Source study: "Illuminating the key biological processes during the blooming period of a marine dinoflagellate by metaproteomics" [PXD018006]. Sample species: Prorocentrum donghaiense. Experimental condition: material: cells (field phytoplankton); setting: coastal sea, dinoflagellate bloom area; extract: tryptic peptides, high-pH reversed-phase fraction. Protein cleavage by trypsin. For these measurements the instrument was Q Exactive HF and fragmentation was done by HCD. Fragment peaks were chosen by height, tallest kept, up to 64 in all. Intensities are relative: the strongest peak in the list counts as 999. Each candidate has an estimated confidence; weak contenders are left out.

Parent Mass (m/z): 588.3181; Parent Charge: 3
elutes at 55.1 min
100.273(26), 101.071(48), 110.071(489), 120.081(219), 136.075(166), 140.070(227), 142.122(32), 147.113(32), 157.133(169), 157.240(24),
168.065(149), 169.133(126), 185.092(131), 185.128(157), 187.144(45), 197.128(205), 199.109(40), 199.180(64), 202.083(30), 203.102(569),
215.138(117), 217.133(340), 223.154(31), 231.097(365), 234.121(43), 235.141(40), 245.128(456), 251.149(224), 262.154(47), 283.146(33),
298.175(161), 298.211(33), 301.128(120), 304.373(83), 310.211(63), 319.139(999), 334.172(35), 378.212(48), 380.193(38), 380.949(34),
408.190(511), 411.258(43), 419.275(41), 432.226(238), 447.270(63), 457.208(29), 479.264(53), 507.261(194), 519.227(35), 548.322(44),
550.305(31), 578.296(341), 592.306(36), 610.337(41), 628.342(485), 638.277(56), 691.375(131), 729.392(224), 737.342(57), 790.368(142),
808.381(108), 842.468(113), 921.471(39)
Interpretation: TEPFYVAIITPVIHY
Certainty: near certain
Modified residues: none | Molecular formula: C87H127N17O22 | Precursor error: -1.0 ppm | Backbone bonds with an ion: 9 of 14 | Cleavage: one end was not made by the enzyme | Residues the ladder does not order: T1-E2, P3-Y5, P11-V12, H14-Y15
What each peak is:
319.139  y2
432.226  y3
628.342  y5
729.392  y6
842.468  y7
231.097  b2
638.277  b5
737.342  b6
808.381  b7
921.471  b8
301.128  y2-H2O
457.208  b4-H2O
790.368  b7-H2O
203.102  a2
157.133  int AI-CO
169.133  int PV-CO
185.128  int AI
187.144  int IT-CO
197.128  int PV
199.109  int TP
215.138  int IT
217.133  int PF-CO
223.154  int IH-CO
245.128  int PF
251.149  int IH
298.175  int TPV
298.211  int AII
310.211  int PVI
334.172  int YVA
408.190  int PFY
411.258  int ITPV
447.270  int PVIH
507.261  int PFYV
578.296  int PFYVA
691.375  int PFYVAI
110.071  imm H
120.081  imm F
136.075  imm Y